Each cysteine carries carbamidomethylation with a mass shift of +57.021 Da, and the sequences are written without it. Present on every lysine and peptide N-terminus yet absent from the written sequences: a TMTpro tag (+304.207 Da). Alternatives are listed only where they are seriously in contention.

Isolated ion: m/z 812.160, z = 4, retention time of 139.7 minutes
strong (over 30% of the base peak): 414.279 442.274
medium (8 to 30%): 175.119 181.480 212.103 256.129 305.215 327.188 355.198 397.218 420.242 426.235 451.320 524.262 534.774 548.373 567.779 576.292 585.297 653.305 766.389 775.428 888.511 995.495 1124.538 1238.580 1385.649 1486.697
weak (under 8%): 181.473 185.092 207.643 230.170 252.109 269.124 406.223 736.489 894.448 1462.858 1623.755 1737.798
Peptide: HPNGTQETILLNHTFNETQIEW[+15.9949]FR (confidence 75%)
Assignments: y1 at 175.119, y3 at 524.262, y4 at 653.305, y5 at 766.389, y6 at 894.448, y7 at 995.495, y8 at 1124.538, y9 at 1238.580, y10 at 1385.649, y11 at 1486.697, y12 at 1623.755, y13 at 1737.798, b1 at 442.274, b3^2 at 327.188, b5^2 at 406.223, b7^2 at 534.774, b8^2 at 585.297, b5-H2O^2 at 397.218, b8-H2O^2 at 576.292, a1 at 414.279, int. PN at 212.103, int. NH at 252.109, int. PNG at 269.124, intact tag at 305.215

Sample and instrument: The study covers Homo sapiens and Mus musculus. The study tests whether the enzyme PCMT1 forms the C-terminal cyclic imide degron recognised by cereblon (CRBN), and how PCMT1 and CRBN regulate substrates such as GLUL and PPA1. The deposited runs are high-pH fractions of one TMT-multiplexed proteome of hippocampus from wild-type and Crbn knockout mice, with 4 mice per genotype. Experimental condition: run type: fraction series; material: hippocampus; tmt channels: wild type and Crbn knockout mice (4 each); fraction: 14. Peptides were generated by digestion with trypsin. Setup: Orbitrap Eclipse, HCD.